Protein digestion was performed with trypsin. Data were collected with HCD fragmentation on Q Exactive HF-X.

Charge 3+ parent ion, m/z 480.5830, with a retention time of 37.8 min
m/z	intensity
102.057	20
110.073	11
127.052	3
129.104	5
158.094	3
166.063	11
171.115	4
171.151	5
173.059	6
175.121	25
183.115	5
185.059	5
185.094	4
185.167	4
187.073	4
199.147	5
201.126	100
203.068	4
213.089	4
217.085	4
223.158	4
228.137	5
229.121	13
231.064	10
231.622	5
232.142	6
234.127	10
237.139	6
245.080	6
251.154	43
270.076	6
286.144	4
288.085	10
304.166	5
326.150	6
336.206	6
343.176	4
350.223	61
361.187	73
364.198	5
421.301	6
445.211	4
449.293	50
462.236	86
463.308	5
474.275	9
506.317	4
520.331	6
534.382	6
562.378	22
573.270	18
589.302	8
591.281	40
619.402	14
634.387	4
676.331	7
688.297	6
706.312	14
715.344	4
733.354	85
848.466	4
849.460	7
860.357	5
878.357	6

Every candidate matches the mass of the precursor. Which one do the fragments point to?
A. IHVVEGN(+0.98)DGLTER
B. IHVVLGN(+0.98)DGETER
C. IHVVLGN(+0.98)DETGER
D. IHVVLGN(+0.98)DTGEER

Option C, IHVVLGN(+0.98)DETGER.

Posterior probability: 98%
Ion assignments:
y4: 462.236
y3: 361.187
b3: 350.223
b4: 449.293
b2: 251.154
y5: 591.281
y1: 175.121
b5: 562.378
imm. E: 102.057
y5-H2O: 573.270
y6: 706.312
b6: 619.402
imm. H: 110.073
internal GN(+0.98)D: 288.085
internal N(+0.98)D: 231.064
b8: 849.460
y8: 878.357
a5: 534.382
internal HV: 237.139
internal DE: 245.080
y6-H2O: 688.297
internal HVV: 336.206
internal GN(+0.98): 173.059
y4++: 231.622
y2: 304.166
internal VV-CO: 171.151
y8-H2O: 860.357
internal VV: 199.147
a2: 223.158
internal N(+0.98)D-CO: 203.068
internal LGN(+0.98): 286.144
y4-NH3: 445.211
internal DE-CO: 217.085
internal GE: 187.073
y3-H2O: 343.176
internal LG: 171.115
y1-NH3: 158.094